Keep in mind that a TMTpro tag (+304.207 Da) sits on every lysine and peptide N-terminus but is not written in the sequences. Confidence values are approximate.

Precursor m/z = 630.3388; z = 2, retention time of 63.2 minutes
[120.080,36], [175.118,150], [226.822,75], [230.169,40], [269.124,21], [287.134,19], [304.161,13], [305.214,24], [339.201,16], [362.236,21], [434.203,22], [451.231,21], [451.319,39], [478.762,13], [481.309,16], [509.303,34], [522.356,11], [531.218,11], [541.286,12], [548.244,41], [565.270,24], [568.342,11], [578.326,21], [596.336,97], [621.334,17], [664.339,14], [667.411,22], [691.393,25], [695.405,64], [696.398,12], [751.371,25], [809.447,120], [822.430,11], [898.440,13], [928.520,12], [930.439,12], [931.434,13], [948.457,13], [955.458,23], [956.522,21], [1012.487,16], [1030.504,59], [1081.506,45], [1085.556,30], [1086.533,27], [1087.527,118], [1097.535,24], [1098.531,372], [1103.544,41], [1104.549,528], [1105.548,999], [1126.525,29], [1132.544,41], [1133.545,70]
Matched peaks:
| m/z | ion |
|---|---|
| 175.12 | y1 |
| 809.45 | b5 |
| 596.34 | b3 |
| 695.41 | b4 |
| 548.24 | y4-NH3 |
| 120.08 | imm(F) |
| 509.30 | b2 |
| 1085.56 | b7 |
| 751.37 | y6 |
| 305.21 | whole tag |
| 565.27 | y4 |
| 434.20 | y3-NH3 |
| 667.41 | a4 |
| 362.24 | b1 |
| 451.23 | y3 |
| 956.52 | b6 |
| 578.33 | b3-H2O |
| 287.13 | y2-NH3 |
| 621.33 | p-H2O(2+) |
| 481.31 | a2 |
| 664.34 | y5 |
| 898.44 | y7 |
| 304.16 | y2 |
| 928.52 | a6 |
| 568.34 | a3 |
Best hit: GFSVNFER
Estimated probability: 0.99
Modifications: only the fixed ones
Error: -0.0 ppm
Backbone bonds with an ion: 7 of 7
Measured neutral mass: 1258.663 Da

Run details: Proteins were proteolysed with trypsin. Data were collected on Orbitrap Fusion Lumos.